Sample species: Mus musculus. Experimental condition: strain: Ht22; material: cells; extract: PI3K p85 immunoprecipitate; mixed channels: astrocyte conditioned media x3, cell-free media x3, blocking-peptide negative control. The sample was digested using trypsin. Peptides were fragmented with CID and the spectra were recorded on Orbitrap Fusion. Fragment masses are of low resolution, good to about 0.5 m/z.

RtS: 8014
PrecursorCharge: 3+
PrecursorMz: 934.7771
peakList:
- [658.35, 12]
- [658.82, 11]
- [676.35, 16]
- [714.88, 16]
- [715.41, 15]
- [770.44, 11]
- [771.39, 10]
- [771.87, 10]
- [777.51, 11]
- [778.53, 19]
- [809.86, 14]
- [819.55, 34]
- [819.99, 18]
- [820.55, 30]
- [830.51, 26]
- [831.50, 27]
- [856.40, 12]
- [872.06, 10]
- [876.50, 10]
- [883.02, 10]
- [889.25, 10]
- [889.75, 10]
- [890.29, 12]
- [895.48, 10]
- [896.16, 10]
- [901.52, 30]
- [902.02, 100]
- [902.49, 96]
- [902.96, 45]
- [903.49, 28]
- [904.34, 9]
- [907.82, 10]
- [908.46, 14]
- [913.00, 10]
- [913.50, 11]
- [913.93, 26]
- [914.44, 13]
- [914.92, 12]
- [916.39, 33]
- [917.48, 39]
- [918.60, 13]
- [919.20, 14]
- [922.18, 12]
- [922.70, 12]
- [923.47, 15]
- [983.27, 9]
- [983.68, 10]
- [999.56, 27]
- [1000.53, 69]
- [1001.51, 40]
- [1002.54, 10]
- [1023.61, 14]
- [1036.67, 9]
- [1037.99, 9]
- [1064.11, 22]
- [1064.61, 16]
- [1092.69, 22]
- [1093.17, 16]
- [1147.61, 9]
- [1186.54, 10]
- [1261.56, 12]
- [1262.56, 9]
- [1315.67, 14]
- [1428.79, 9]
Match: [iTRAQ8plex]-EQQN[Deamidated]AFYEILNM[Oxidation]PNLN[Deamidated]EEQR - 0.20; alternatively [iTRAQ8plex]-EQQN[Deamidated]AFYEILNM[Oxidation]PNLNEEQ[Deamidated]R - 0.20; alternatively [iTRAQ8plex]-EQ[Deamidated]QNAFYEILNM[Oxidation]PNLN[Deamidated]EEQR - 0.15; alternatively [iTRAQ8plex]-EQQ[Deamidated]NAFYEILNM[Oxidation]PNLN[Deamidated]EEQR - 0.15
Too few site-determining ions to place the modification firmly.
Measured neutral mass: 2801.309 Da
Identified fragments (best match): y5-H2O or b8++ at 658.35 | y5 at 676.35 | b11-H2O++ at 819.55 | b5 at 876.50 | b12++ at 902.02 | y16++ at 999.56 | y8 at 1000.53 | y8 13C at 1001.51 | b6 at 1023.61 | b15++ at 1064.11 | y9 at 1147.61 | b7 at 1186.54 | y10 at 1261.56 | y10 13C at 1262.56 | b8 at 1315.67 | b9 at 1428.79